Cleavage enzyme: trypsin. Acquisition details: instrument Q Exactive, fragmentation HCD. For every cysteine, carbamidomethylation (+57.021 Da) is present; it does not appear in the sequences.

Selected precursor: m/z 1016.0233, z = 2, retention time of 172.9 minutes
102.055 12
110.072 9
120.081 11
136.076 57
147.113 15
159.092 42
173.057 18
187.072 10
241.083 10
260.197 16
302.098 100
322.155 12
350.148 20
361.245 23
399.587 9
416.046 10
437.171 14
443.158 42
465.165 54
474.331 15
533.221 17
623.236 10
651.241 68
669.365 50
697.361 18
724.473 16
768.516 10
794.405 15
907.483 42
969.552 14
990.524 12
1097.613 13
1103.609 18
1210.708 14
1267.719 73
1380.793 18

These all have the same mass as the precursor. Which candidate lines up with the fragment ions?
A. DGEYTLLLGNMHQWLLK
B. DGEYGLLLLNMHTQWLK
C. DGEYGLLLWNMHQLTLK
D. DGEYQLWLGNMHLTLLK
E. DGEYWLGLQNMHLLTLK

E = DGEYWLGLQNMHLLTLK. Tally of matched b and y ions: 5 for A, 5 for B, 7 for C, 8 for D and 14 for E.

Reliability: almost certain, 99%
Labelled peaks:
y1	147.113
y2	260.197
y3	361.245
y4	474.331
y6	724.473
y8	969.552
y9	1097.613
y10	1210.708
y11	1267.719
y12	1380.793
b2	173.057
b3	302.098
b4	465.165
b5	651.241
GE internal	187.072
YW-CO internal	322.155
YW internal	350.148
imm E	102.055
imm H	110.072
imm Y	136.076
imm W	159.092